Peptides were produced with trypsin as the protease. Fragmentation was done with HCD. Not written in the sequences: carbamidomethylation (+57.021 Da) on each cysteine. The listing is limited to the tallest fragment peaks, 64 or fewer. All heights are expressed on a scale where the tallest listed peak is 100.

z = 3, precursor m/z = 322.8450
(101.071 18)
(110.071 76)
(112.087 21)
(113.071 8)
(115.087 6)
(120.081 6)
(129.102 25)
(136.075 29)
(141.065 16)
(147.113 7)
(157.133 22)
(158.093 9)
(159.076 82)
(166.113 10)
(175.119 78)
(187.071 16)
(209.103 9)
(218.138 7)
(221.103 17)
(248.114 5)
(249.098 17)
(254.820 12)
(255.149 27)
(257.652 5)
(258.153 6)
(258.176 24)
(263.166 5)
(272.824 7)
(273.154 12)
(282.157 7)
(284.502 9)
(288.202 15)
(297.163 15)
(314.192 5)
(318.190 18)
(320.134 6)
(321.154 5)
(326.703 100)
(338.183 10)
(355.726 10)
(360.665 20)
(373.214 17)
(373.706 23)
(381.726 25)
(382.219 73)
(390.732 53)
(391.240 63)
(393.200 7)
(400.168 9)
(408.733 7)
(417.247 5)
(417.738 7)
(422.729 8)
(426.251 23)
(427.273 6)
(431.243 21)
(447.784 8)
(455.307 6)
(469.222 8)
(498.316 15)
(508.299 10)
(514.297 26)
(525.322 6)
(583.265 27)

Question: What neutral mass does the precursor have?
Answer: 965.513 Da, from (m/z − 1.00728) × 3.

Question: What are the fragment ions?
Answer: y1 +R (175.12), y2^2 +R (166.11), y4^2 +AL (258.18), y5^2 +H (326.70), y5^3 (218.14), y6^2 +Q (390.73), y7^2 +A (426.25), y7^3 (284.50), b2 +DA (187.07), y1-NH3 (158.09), y2-NH3 (314.19), y3-NH3 (427.27), y4-NH3 (498.32), y5-NH3^2 (318.19), y6-NH3^2 (382.22), y7-NH3^2 (417.74), a2 (159.08), internal-HA (209.10), Imm-Q (101.07), Imm-H (110.07), Imm-R-NH3 (112.09)

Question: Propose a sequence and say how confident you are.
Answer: DAQHALRR
Confidence in the match: high, 99%